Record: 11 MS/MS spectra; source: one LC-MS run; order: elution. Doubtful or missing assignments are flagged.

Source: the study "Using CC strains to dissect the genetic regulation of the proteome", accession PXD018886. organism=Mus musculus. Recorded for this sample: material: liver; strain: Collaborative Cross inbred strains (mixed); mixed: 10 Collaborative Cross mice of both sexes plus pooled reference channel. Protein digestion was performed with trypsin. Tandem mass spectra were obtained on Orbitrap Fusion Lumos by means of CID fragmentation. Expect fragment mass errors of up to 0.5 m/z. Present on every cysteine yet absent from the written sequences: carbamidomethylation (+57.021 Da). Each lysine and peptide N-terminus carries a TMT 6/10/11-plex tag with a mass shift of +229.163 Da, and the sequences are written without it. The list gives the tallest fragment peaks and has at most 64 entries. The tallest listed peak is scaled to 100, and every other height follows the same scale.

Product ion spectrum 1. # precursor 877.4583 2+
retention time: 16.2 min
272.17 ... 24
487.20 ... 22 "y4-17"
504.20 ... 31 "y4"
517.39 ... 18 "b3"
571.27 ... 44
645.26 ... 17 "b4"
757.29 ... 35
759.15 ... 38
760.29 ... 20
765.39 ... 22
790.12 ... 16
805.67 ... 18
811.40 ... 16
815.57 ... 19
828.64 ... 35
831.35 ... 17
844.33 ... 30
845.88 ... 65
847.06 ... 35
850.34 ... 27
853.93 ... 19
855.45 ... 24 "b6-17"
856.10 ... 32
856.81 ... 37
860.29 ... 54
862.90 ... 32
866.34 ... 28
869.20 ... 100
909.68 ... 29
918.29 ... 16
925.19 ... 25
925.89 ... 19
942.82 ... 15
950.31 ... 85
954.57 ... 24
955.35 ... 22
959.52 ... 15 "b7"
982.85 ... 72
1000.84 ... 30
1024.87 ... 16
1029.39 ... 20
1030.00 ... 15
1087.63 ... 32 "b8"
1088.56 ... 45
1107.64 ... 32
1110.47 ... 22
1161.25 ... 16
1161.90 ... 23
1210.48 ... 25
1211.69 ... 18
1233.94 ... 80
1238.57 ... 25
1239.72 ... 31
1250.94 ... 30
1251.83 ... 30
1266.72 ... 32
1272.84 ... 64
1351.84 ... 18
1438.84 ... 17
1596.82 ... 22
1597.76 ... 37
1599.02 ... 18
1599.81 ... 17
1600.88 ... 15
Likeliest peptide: SSLQNLSQYPMTR
P(correct): 0.98
Theoretical neutral mass: 1752.9032 Da
Stretches of unproven order: S1-L3, N5-S7, P10-R13

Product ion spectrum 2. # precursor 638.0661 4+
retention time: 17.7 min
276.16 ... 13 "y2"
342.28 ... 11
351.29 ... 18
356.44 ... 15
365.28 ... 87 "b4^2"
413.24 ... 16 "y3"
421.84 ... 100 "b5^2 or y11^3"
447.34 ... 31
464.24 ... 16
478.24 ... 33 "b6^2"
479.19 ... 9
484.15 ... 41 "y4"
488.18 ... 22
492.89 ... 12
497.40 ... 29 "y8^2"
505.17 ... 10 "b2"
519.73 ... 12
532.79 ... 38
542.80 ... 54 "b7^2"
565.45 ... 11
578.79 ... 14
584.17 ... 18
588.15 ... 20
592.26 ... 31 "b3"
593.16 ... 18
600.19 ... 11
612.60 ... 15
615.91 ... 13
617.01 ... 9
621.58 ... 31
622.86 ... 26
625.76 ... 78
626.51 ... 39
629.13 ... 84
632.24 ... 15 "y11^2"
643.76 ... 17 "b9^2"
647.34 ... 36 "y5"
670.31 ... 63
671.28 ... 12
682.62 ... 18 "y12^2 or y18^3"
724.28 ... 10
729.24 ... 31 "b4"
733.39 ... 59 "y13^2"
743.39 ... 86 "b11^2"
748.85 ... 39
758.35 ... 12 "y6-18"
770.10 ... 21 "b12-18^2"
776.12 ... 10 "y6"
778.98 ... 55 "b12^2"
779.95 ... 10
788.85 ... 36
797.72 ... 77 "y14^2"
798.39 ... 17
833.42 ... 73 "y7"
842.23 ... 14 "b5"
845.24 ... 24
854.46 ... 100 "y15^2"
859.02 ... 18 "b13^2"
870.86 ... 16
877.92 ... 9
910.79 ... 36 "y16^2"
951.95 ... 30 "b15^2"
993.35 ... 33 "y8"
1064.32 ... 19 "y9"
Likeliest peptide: QFSHLIETTAQACGEYAHTR
P(correct): 0.99
Theoretical neutral mass: 2548.2332 Da
Stretches of unproven order: Q1-F2, A10-Q11, T19-R20

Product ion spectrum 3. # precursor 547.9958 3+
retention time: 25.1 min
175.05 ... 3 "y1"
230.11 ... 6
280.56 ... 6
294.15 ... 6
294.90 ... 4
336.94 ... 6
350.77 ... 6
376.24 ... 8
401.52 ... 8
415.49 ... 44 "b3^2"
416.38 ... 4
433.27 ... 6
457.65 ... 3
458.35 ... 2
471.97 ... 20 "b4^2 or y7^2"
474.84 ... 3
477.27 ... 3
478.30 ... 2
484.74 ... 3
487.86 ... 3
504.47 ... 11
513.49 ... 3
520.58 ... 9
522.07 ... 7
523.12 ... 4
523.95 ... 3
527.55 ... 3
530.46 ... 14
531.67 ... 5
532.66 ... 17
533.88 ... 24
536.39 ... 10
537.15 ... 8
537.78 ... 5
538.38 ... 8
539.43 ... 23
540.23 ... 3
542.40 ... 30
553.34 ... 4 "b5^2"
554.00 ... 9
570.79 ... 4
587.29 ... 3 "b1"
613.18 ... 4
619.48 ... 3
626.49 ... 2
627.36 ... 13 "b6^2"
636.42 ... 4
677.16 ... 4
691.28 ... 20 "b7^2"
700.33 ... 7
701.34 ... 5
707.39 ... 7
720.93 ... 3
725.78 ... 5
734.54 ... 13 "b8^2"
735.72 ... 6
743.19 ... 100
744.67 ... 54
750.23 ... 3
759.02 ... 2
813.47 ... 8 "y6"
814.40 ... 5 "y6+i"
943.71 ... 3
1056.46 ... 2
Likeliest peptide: KLEIYFQSR
P(correct): 0.99
Theoretical neutral mass: 1640.9656 Da
Stretches of unproven order: L2-E3, I4-Y5

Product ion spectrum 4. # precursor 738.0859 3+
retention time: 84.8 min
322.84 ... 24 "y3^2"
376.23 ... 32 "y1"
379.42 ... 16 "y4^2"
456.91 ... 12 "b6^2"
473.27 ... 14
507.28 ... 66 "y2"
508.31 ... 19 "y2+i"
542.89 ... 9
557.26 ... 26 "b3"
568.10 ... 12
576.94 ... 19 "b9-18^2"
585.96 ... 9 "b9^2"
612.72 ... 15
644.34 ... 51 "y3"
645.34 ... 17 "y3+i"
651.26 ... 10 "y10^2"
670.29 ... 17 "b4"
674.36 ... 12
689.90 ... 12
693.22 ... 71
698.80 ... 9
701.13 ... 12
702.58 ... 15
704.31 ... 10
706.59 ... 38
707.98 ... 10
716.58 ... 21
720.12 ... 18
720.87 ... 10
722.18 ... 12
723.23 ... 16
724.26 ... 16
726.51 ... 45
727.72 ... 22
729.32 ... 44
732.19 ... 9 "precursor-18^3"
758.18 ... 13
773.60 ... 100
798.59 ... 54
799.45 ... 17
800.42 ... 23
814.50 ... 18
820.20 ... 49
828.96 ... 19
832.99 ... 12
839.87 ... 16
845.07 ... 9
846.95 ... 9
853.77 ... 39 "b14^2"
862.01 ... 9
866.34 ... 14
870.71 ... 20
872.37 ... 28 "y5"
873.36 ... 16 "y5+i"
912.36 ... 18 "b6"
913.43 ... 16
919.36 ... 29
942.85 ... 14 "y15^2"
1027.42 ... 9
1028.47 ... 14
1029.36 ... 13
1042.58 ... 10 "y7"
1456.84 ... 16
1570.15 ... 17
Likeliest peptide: VIDIEINGSAVDLHMK
P(correct): 0.99
Theoretical neutral mass: 2211.2339 Da
Stretches of unproven order: I2-D3, E5-I6, N7-S9, A10-V11

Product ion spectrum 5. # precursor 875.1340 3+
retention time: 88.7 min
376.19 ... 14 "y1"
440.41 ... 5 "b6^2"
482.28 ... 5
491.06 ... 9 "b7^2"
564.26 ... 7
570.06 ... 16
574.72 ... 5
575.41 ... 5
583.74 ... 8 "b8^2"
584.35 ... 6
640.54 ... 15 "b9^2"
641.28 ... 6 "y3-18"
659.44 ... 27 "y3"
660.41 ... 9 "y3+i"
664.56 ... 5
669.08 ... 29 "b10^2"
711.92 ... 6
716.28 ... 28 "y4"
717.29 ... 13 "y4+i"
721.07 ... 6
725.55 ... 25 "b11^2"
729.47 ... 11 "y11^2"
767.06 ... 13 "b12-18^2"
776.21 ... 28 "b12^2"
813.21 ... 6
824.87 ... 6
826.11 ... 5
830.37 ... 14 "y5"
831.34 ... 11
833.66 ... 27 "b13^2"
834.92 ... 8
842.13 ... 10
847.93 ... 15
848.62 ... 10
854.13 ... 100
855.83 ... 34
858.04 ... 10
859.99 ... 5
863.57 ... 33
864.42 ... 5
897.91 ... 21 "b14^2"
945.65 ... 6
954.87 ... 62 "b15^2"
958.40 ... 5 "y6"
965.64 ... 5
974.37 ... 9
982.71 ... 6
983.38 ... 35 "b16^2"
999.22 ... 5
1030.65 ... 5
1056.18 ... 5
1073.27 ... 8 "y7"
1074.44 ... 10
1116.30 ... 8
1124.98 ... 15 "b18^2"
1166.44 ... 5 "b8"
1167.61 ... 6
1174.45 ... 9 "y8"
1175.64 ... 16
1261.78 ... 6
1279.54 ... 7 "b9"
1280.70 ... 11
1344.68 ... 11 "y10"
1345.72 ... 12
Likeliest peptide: HMGPLNTWIGLTDQNGPWK
P(correct): 0.99
Theoretical neutral mass: 2622.3783 Da
Stretches of unproven order: H1-N6, P17-W18

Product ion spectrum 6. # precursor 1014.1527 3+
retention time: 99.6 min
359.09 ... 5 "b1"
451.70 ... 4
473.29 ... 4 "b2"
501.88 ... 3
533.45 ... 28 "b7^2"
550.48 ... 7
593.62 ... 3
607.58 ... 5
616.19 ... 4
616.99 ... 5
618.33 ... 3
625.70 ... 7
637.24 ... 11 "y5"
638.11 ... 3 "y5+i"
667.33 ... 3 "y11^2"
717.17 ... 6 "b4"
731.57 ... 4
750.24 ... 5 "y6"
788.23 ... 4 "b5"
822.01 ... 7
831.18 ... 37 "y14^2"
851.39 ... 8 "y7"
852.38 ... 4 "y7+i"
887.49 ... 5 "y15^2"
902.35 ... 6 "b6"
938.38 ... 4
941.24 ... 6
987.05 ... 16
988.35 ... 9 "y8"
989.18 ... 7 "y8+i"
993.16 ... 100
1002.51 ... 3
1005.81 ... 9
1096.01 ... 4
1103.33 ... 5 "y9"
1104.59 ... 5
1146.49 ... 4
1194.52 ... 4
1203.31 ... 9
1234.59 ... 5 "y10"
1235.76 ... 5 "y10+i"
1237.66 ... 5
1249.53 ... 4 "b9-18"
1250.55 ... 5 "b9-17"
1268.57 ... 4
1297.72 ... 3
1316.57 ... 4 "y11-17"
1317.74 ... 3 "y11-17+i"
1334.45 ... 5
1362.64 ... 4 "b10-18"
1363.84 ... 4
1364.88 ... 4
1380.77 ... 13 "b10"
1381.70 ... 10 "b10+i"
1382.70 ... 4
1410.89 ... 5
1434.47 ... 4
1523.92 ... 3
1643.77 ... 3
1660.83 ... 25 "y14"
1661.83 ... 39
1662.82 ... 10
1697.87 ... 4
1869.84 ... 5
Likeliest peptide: ENPM[Oxidation]ANYTTIPTEVMDHTISPFMR
P(correct): 0.99
Theoretical neutral mass: 3039.4343 Da
Stretches of unproven order: P3-M4, P11-E13, S20-R24

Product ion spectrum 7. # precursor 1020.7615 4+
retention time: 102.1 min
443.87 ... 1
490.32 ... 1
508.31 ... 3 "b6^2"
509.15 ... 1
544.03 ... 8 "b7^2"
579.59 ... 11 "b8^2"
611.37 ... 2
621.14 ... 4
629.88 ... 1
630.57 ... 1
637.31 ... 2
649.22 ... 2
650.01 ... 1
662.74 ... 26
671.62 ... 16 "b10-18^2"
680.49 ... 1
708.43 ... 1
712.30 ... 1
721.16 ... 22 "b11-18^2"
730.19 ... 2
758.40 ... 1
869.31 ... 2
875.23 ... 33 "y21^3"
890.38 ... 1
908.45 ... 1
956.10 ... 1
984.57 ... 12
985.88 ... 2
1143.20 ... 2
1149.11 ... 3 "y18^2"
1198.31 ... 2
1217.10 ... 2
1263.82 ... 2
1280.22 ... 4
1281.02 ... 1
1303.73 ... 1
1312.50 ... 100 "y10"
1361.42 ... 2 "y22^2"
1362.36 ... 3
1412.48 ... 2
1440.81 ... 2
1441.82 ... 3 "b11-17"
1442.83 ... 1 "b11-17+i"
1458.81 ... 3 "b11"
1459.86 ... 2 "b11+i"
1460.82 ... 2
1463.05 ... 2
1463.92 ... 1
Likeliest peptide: MLHFQEAATTVPPMCLLPNSHYEQVM[Oxidation]TAFGGK
P(correct): 0.70
Competing matches: MLHFQEAATTVPPM[Oxidation]CLLPNSHYEQVMTAFGGK (prob. 0.30)
These differ only in where the modification sits.

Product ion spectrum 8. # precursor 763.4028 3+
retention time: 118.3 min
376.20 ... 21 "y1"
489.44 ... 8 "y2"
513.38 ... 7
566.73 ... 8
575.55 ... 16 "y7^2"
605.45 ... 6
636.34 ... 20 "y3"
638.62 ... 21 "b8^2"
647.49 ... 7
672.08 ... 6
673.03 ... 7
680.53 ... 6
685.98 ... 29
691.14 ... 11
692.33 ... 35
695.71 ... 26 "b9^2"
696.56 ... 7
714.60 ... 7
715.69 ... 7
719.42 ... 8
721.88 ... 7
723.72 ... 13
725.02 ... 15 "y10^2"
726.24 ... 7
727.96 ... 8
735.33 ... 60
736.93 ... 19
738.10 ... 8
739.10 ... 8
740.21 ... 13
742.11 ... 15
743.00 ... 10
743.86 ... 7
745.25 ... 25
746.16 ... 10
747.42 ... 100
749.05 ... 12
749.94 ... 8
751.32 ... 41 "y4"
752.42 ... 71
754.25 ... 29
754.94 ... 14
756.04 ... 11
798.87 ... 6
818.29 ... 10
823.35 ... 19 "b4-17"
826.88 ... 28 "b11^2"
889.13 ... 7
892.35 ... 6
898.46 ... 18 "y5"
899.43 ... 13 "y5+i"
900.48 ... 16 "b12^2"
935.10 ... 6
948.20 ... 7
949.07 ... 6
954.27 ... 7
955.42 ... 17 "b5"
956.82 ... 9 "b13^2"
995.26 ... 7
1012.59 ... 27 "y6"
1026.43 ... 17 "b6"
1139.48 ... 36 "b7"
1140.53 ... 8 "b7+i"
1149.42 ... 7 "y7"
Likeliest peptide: YFWNDAIHNFDFLK
P(correct): 0.99
Theoretical neutral mass: 2287.1832 Da
Stretches of unproven order: Y1-N4

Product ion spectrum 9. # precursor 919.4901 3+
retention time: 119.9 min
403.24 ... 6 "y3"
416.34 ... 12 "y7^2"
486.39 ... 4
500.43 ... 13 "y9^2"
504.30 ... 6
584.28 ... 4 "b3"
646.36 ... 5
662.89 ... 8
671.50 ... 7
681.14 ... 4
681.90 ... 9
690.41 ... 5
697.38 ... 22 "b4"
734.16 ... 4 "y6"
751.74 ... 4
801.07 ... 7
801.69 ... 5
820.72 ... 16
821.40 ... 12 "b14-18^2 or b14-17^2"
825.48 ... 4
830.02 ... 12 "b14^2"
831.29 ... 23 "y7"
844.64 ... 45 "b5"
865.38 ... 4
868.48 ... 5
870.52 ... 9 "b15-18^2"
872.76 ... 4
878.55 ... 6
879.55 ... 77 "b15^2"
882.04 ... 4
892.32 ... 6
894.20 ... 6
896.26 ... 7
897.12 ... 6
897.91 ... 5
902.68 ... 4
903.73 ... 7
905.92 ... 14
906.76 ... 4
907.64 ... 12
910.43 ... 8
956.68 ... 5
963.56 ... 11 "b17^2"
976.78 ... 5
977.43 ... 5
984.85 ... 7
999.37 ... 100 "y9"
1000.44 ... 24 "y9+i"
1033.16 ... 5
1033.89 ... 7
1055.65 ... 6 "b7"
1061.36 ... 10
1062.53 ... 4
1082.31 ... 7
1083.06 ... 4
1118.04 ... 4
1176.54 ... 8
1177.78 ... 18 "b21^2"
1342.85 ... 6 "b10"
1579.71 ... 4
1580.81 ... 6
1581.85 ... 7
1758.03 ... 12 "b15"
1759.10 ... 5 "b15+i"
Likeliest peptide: QLLLFPNSTVGDSGVPAPPSFPMR
P(correct): 0.90
Theoretical neutral mass: 2755.4570 Da
Stretches of unproven order: Q1-L3, P6-N7, S8-V10, G11-G14, P16-A17, P19-F21, P22-R24

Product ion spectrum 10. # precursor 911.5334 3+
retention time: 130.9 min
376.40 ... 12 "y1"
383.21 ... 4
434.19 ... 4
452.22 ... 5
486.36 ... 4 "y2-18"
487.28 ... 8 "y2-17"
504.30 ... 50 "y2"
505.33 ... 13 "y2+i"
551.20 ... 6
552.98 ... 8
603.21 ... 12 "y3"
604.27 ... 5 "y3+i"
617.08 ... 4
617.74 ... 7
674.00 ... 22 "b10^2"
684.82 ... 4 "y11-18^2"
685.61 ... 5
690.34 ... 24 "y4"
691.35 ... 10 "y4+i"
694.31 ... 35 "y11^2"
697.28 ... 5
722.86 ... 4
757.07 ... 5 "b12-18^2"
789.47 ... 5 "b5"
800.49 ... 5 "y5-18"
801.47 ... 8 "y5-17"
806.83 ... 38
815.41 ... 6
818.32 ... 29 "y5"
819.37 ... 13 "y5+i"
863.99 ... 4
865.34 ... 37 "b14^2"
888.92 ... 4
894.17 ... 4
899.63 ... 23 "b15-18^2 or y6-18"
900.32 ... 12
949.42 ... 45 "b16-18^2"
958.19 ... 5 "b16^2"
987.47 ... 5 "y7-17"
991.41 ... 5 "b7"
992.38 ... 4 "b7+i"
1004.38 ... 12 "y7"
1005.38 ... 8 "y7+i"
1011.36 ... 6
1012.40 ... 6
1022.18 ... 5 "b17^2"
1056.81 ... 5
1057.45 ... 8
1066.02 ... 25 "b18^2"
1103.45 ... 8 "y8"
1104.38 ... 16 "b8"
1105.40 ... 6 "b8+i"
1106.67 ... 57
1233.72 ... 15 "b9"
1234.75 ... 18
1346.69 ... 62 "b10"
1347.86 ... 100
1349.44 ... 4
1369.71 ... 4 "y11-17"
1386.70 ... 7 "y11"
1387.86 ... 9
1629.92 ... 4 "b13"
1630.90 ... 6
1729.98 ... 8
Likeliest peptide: LLLGYSDIEIPSVVSVQSVQK
P(correct): 0.99
Theoretical neutral mass: 2731.5777 Da
Stretches of unproven order: L1-Y5, S6-D7, P11-V13, S15-V16

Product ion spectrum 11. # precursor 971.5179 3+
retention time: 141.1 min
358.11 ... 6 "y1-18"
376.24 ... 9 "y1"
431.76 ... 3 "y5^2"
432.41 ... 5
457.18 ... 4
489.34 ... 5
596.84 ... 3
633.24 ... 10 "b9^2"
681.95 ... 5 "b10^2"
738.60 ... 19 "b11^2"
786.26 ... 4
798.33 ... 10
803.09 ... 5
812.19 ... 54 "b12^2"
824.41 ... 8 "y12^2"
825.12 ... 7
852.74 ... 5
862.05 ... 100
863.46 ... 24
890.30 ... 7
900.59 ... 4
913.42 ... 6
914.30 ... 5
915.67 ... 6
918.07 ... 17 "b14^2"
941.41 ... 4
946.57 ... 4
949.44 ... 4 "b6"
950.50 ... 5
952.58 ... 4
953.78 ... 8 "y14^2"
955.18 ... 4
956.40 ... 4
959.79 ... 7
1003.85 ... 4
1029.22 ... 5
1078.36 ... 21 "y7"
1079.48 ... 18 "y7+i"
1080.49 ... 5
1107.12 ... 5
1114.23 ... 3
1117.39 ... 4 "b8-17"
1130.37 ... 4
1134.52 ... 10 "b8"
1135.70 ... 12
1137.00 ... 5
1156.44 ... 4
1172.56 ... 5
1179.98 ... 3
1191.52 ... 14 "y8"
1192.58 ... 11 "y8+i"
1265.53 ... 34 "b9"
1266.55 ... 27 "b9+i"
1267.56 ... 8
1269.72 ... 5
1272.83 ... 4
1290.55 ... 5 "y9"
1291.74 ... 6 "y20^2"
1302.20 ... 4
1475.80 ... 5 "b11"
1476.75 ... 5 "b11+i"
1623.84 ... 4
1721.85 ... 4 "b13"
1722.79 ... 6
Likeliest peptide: TWGLFDGQMPLFVITDPEM[Oxidation]IK
P(correct): 0.99
Theoretical neutral mass: 2911.5270 Da
Stretches of unproven order: W2-D6, T15-D16, P17-I20